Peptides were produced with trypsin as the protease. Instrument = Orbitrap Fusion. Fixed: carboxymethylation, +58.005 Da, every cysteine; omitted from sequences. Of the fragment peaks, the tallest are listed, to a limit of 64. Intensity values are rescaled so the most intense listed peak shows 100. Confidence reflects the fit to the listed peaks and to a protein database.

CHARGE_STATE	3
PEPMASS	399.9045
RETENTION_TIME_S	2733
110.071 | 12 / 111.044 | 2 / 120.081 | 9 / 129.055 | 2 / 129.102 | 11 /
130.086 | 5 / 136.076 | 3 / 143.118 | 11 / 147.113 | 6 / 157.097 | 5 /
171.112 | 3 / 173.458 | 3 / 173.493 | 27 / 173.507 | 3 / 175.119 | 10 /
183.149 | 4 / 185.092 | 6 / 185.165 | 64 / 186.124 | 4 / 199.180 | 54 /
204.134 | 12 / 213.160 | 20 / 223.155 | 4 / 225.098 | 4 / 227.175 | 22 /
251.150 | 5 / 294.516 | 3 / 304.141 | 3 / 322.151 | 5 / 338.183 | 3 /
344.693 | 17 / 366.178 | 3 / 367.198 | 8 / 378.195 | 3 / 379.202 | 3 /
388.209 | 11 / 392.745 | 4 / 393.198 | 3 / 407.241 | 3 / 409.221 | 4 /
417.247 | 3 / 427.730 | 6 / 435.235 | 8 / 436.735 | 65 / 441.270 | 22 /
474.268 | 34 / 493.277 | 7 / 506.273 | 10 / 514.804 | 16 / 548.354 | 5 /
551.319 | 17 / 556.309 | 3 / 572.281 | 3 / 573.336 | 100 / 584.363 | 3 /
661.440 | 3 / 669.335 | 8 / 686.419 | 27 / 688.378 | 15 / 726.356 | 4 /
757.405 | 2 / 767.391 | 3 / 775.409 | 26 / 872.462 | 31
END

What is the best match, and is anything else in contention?
VIIPSHLAYGK [near certain, 99%]

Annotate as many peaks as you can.
110.07: immonium H
129.10: y1-H2O
130.09: y1-NH3
136.08: immonium Y
147.11: y1
157.10: int(PS-CO)
185.09: int(PS)
185.17: a2
186.12: y2-H2O
199.18: int(II-CO)
204.13: y2
213.16: b2
223.16: int(HL-CO)
225.10: int(SH)
227.18: int(II)
251.15: int(HL)
304.14: int(PSH-H2O)
322.15: int(PSH)
338.18: int(SHL)
344.69: y6²⁺
367.20: y3
379.20: y7-H2O²⁺
388.21: y7²⁺
409.22: int(SHLA)
427.73: y8-H2O²⁺
435.24: int(IPSH)
436.74: y8²⁺
493.28: y9²⁺
506.27: int(PSHLA)
551.32: y5
669.34: int(PSHLAY)
688.38: y6
757.41: y7-H2O
775.41: y7
872.46: y8

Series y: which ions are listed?
y1, y2, y3, y5, y6, y7, y8 and y9.